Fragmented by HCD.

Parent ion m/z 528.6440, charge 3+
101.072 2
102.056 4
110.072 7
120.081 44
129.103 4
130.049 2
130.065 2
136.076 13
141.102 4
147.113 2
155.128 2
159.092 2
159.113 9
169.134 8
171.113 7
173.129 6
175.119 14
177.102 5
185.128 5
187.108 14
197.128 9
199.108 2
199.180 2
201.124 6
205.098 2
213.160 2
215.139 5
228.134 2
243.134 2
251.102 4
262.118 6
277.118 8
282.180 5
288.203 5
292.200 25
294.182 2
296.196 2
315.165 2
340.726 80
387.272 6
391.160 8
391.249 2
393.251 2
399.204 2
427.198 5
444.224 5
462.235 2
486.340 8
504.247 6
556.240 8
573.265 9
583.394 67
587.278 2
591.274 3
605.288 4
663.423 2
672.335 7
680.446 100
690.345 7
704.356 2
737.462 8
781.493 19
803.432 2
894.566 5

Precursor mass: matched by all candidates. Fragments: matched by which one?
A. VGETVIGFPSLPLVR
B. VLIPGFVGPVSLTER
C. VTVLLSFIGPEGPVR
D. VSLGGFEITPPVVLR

The peptide is VSLGGFEITPPVVLR (D). Matched ions (b and y): 5 for A, 2 for B, 2 for C and 13 for D.

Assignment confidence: near certain, 99%
Fragment ions: 102.056 immonium E; 120.081 immonium F; 159.113 a2; 169.134 int. PV-CO; 171.113 int. LG; 173.129 int. SL-CO; 175.119 y1; 177.102 int. GF-CO; 187.108 b2; 197.128 int. PV; 199.108 int. TP; 201.124 int. SL; 205.098 int. GF; 213.160 int. VL; 215.139 int. IT; 228.134 int. LGG; 243.134 int. EI; 262.118 int. GGF; 277.118 int. FE; 282.180 b3-H2O; 288.203 y2; 292.200 y5(2+); 294.182 int. PPV; 296.196 int. PVV; 315.165 int. SLGG; 340.726 y6(2+); 387.272 y3; 391.160 int. GGFE; 391.249 y7(2+); 393.251 int. PPVV; 486.340 y4; 583.394 y5; 663.423 y6-NH3; 672.335 b7-H2O; 680.446 y6; 690.345 b7; 781.493 y7; 803.432 b8